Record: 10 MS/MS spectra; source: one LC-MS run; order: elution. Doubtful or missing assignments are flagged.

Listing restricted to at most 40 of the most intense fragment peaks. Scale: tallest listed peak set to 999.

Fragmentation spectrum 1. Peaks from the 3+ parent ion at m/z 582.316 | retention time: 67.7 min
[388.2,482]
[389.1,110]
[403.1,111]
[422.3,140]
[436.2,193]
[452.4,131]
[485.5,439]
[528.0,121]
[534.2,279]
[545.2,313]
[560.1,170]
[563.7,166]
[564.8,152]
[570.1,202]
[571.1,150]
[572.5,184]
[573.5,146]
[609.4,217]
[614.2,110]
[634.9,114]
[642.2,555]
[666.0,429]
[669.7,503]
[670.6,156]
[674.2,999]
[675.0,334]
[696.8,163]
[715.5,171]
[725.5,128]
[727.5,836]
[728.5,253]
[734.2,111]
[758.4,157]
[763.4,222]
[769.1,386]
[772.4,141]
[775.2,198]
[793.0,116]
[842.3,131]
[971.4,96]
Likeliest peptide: N(+0.98)SLVLQWKPPVYSGR
Confidence in the match: 85%
Other candidates: anything else (15%)
Peak annotations: y7 = 775.2, y7^2 = 388.2, y8^2 = 452.4, y9^2 = 545.2, y10^2 = 609.4, y11^2 = 666.0, y12^2 = 715.5, y13^2 = 772.4, b7 = 842.3, b9^2 = 534.2

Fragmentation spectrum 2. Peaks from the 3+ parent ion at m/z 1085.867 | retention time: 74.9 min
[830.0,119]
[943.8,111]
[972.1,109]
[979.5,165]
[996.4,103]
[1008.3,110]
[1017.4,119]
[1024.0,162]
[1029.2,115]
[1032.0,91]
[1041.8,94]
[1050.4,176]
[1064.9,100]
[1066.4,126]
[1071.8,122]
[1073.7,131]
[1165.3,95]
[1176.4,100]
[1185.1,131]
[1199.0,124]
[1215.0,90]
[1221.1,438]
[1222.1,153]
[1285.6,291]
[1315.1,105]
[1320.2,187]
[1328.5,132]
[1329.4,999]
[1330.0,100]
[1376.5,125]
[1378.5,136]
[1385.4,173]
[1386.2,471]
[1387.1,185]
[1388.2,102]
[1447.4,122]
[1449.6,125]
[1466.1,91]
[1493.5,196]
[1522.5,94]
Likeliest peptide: AAQSQLSQ(+0.98)GDLVVAIDGVNTDTMTHLEAQNK
Confidence in the match: 45%
Other candidates: AAQSQLSQGDLVVAIDGVNTDTMTHLEAQNK isolated at M+1 (20%); AAQSQ(+0.98)LSQGDLVVAIDGVNTDTMTHLEAQNK (15%); anything else (20%)
Peak annotations (top candidate): y15^2 = 830.0, y17^2 = 943.8, y18^2 = 979.5, y19^2 = 1029.2, y23^2 = 1221.1, y24^2 = 1285.6, y25^2 = 1329.4, y26^2 = 1386.2, y27^2 = 1449.6, y28^2 = 1493.5

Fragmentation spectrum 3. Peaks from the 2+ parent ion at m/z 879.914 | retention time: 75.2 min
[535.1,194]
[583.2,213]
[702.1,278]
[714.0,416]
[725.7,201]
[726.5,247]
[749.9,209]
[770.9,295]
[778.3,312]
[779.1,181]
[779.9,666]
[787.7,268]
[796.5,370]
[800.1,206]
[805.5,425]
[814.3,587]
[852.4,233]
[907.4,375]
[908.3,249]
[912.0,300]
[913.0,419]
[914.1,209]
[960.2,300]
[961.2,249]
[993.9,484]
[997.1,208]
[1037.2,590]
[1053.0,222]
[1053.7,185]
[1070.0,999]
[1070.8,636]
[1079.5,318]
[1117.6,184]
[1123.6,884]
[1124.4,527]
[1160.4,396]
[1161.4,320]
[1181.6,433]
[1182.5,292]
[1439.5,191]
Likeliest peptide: TVVGQ(+0.98)ITVDMMYGGMR
Confidence in the match: 65%
Other candidates: anything else (35%)
Peak annotations: y5 = 583.2, y6 = 714.0, y8 = 960.2, y10 = 1160.4, y12^2 = 702.1, y14^2 = 779.9, y14-H2O^2 = 770.9, y10 iso1 = 1161.4

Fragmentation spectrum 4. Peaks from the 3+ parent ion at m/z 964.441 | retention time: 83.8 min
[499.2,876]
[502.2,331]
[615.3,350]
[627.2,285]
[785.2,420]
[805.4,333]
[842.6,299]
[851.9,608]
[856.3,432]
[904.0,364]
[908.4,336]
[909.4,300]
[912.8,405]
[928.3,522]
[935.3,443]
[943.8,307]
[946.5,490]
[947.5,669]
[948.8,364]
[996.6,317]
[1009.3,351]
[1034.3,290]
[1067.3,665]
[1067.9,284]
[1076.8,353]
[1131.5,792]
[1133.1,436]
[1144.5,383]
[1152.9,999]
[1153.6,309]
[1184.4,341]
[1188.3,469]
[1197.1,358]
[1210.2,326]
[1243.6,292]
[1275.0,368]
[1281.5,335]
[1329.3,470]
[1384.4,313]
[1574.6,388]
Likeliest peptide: IM(+15.99)KPQDFEYIWQN(+0.98)FVEQEEGESK
Confidence in the match: 30%
Other candidates: IM(+15.99)KPQDFEYIWQ(+0.98)NFVEQEEGESK (25%); IM(+15.99)KPQ(+0.98)DFEYIWQNFVEQEEGESK (5%); IMKP(+15.99)QDFEYIWQN(+0.98)FVEQEEGESK (5%); anything else (35%)
Peak annotations (top candidate): y8 = 935.3, y9 = 1034.3, y15^2 = 943.8, b10 = 1281.5, b13^2 = 856.3

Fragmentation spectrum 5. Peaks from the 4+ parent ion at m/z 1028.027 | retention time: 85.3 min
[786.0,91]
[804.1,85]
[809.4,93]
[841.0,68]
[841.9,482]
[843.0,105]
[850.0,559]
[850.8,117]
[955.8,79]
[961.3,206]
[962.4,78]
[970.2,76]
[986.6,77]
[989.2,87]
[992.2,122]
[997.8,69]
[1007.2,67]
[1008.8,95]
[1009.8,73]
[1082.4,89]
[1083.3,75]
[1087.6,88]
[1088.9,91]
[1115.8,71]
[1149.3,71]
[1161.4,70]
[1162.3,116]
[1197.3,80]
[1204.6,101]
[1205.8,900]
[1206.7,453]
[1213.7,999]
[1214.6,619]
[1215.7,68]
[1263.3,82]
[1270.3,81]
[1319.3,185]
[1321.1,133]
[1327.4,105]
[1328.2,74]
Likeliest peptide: none found

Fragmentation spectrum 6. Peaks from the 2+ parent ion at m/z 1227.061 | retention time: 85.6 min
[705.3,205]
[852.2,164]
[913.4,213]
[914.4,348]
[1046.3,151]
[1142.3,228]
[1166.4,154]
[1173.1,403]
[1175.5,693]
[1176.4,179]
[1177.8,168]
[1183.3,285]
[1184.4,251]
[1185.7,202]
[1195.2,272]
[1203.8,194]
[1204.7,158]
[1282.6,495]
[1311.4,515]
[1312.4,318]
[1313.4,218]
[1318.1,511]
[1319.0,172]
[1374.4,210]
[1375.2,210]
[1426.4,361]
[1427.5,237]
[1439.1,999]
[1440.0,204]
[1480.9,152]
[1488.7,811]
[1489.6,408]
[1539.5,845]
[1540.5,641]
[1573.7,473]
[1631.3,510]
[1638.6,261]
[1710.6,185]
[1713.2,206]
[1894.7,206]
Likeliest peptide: AEGSDVANAVLDGADCIM(+15.99)LSGETAK
Confidence in the match: 90%
Peak annotations: y7 = 705.3, y8 = 852.2, y11 = 1183.3, y13 = 1311.4, y14 = 1426.4, y15 = 1539.5, y16 = 1638.6, y19 = 1894.7, b10 = 914.4, b12 = 1142.3, y11-NH3 = 1166.4, y11 iso1 = 1184.4, y13 iso1 = 1312.4, y14 iso1 = 1427.5, y15 iso1 = 1540.5

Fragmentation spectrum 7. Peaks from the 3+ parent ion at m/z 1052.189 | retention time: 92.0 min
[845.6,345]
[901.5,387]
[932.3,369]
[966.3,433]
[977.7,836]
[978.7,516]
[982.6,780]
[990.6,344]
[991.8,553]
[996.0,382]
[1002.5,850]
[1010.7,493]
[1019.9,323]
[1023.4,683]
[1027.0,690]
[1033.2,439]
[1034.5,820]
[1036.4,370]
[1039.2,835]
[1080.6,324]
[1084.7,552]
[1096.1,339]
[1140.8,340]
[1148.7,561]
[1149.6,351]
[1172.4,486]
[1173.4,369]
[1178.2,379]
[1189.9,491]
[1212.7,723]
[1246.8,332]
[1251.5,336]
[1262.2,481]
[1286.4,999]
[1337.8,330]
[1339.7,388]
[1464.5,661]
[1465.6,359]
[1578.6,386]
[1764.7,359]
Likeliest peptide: not identified

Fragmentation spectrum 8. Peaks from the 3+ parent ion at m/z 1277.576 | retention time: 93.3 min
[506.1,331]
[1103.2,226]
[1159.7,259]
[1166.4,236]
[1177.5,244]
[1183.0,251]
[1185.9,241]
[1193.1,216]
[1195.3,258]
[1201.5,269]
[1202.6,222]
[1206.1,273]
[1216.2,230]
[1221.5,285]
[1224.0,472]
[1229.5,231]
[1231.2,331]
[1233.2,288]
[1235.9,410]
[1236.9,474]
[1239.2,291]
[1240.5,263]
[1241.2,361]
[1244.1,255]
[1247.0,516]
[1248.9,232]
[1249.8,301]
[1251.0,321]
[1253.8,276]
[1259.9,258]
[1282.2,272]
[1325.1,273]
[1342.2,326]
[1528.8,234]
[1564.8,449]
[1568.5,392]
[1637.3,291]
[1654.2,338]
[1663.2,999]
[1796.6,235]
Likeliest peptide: no reliable match

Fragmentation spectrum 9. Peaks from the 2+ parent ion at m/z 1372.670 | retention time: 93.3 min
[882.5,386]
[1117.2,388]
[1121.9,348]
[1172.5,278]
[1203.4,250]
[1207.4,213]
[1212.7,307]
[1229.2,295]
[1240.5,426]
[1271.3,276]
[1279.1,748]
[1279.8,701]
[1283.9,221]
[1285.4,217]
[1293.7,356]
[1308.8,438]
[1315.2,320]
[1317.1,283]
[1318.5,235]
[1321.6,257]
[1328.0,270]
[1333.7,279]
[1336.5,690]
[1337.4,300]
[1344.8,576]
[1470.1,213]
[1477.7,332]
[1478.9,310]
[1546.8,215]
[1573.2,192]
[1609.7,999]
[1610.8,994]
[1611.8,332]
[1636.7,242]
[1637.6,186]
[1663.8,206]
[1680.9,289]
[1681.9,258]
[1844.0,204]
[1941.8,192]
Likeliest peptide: DATN(+0.98)VGDEGGFAPNILENNEALELLK
Confidence in the match: 70%
Other candidates: DATNVGDEGGFAPN(+0.98)ILENNEALELLK (5%); anything else (25%)
Peak annotations (top candidate): y10 = 1172.5, y11 = 1285.4, y14 = 1609.7, y15 = 1680.9, y18 = 1941.8, y21^2 = 1121.9, y23^2 = 1229.2, y24^2 = 1279.8, y25^2 = 1315.2, y15-NH3 = 1663.8, b12-H2O = 1117.2, a14 = 1318.5, y14 iso1 = 1610.8, y15 iso1 = 1681.9

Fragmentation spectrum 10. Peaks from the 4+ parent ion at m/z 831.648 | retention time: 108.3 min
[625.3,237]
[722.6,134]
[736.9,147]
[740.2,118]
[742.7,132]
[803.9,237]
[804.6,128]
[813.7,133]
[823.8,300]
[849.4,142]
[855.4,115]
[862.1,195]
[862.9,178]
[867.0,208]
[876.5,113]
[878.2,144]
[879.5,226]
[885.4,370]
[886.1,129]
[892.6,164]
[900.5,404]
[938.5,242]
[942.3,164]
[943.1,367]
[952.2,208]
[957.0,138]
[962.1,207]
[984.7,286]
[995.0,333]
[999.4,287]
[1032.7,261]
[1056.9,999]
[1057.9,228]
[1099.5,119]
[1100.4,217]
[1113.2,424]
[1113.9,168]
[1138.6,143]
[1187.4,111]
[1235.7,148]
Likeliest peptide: VEIVAIN(+0.98)DPFIDLNYMVYMFQYDSTHGK
Confidence in the match: 70%
Other candidates: VEIVAINDPFIDLN(+0.98)YMVYMFQYDSTHGK (20%)
Peak annotations (top candidate): y13^2 = 803.9, y14^2 = 885.4, y15^2 = 942.3, y16^2 = 999.4, y17^2 = 1056.9, y18^2 = 1113.2, y20^3 = 823.8, y22^3 = 900.5, y25^3 = 995.0, y26^3 = 1032.7, b6 = 625.3, b7 = 740.2, b8 = 855.4, b10 = 1099.5

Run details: Cleavage enzyme: trypsin. The experiment used CID for fragmentation. Low-resolution MS/MS; allow 0.5 m/z on fragment masses.